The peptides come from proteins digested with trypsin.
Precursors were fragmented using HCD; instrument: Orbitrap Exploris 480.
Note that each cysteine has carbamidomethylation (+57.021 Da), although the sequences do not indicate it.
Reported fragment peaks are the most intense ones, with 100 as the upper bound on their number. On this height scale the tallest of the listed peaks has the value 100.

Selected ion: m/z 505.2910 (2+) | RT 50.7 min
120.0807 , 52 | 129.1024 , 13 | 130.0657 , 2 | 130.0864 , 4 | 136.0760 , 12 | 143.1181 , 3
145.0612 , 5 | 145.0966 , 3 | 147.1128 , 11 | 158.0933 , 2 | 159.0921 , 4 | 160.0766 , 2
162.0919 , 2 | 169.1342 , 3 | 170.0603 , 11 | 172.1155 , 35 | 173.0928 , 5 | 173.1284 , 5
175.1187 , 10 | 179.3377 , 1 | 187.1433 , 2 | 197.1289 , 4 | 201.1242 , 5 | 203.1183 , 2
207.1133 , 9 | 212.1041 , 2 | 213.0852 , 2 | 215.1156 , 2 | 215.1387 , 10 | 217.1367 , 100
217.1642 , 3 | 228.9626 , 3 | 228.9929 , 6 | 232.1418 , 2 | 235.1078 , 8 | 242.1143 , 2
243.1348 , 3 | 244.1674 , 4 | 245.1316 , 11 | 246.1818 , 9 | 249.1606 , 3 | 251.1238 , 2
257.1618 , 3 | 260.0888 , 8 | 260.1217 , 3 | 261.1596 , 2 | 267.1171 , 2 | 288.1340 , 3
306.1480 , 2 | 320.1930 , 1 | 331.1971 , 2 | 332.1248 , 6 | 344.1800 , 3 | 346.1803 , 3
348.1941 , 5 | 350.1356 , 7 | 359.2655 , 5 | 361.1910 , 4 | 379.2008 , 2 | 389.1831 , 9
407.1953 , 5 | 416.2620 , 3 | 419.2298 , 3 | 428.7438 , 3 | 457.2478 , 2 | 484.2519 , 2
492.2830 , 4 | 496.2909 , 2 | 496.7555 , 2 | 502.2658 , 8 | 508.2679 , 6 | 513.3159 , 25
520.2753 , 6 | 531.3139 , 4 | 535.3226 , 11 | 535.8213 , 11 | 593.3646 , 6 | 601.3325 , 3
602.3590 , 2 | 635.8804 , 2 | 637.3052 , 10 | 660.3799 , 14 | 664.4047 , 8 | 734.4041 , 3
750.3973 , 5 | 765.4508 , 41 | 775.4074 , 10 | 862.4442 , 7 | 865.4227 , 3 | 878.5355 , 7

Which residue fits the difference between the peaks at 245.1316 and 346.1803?
The spacing comes out at 101.0487. That corresponds to threonine (T), residue mass 101.0477.

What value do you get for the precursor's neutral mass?
Applying (m/z − 1.00728) × 2 yields 1008.567 Da.

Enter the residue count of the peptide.
It has 9 residues.

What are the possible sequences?
MITASFLVK
Match probability: 99%

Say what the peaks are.
- 217.1367: a2
- 120.0807: immonium F
- 765.4508: y7
- 129.1024: y1-H2O
- 147.1128: y1
- 245.1316: b2
- 246.1818: y2
- 664.4047: y6
- 878.5355: y8
- 593.3646: y5
- 359.2655: y3
- 348.1941: internal SFL
- 407.1953: internal TASF
- 130.0864: y1-NH3
- 260.1217: internal TAS
- 346.1803: b3
- 419.2298: internal ASFL
- 242.1143: internal TAS-H2O
- 496.2909: parent-H2O++
Further peaks fit a co-eluting peptide: SGDLEFWR (2+), giving b2 145.0612, y1 175.1187, b3 260.0888, y3 508.2679, y4 637.3052, y5 750.3973, y6 865.4227